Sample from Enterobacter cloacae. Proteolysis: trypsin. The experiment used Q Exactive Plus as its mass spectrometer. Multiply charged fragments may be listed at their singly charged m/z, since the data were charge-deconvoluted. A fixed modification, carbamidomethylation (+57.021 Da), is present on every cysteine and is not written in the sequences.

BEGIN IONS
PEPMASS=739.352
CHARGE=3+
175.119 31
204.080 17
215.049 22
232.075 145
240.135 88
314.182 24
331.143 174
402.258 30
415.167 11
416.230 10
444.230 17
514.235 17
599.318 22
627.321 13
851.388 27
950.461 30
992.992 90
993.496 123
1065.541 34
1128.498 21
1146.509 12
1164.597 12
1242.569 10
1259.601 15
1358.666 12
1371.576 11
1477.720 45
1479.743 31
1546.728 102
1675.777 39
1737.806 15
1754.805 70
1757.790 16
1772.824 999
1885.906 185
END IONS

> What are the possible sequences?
{"ACVIPEGMVIGENAEEDARR": 0.99}

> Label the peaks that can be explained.
- 175.119: y1 +R
- 402.258: y3 +AR
- 1146.509: y10
- 1259.601: y11 +I
- 1358.666: y12 +V
- 1546.728: y14 +GM
- 1675.777: y15 +E
- 1772.824: y16 +P
- 1885.906: y17 +I
- 992.992: y18²⁺ +V
- 232.075: b2 +AC
- 331.143: b3 +V
- 444.230: b4 +I
- 1128.498: y10-H2O
- 1242.569: y11-NH3
- 1754.805: y16-H2O
- 204.080: a2
- 416.230: a4
- 415.167: internal PEGM
- 514.235: internal PEGMV
- 627.321: internal PEGMVI
- 993.496: y18²⁺ M+1